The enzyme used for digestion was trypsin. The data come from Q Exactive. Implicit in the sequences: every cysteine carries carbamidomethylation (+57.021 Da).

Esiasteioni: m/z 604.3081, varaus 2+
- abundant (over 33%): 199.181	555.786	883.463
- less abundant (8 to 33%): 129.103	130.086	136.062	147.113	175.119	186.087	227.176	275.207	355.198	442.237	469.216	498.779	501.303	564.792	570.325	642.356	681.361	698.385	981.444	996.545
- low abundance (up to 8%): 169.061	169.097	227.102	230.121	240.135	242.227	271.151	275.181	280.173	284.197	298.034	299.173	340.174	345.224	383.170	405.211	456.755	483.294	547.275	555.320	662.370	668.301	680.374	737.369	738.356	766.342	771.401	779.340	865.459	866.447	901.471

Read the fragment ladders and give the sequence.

The precursor ion at m/z 604.3081 carries charge 2+, so its neutral mass is 1206.602 Da.

Start at 19.018 (water plus a proton) and follow the y series from the C-terminus:
y1 147.113: +128.095 = K
y2 275.207: +128.094 = K
y4 501.303: +226.096 = perhaps E + P (order unknown)
y5 668.301: +166.998 = S(+79.97)
y(n) 981.444: +313.143 = an open gap
Subtract the last y ion from the whole peptide (MH+): 226.16 = possibly L/I + L/I

Beginning at a proton (1.007), read the b ions from the N-terminus:
b2 227.176: +226.169 = possibly L/I + L/I
b3 284.197: +57.021 = G

Between the cleavages of b 284.197 and y 668.301, by the precursor mass: 256.12 = possibly Q + Q

Putting the steps together: {226.169}G{256.12}S[Phospho]{226.096}KK. This is not a full sequence.

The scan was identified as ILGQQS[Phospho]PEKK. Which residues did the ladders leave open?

Gap 226.169 -> IL (226.168)
Gap 256.12 -> QQ (256.117)
Gap 226.096 -> PE (226.095)
Peptide mass: 1206.601 Da (calculated).

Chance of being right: 99%
What each peak is: 129.103 = y1-H2O; 130.086 = y1-NH3; 147.113 = y1; 186.087 = internal GQ; 199.181 = a2; 227.102 = internal PE; 227.176 = b2; 275.207 = y2; 284.197 = b3; 299.173 = internal LGQ; 355.198 = internal PEK; 442.237 = y8-H3PO4(2+); 483.294 = y4-H2O; 498.779 = y9-H3PO4(2+); 501.303 = y4; 555.320 = p-H3PO4(2+); 570.325 = y5-H3PO4; 668.301 = y5; 698.385 = y6-H3PO4; 779.340 = y6-NH3; 883.463 = y8-H3PO4; 981.444 = y8; 996.545 = y9-H3PO4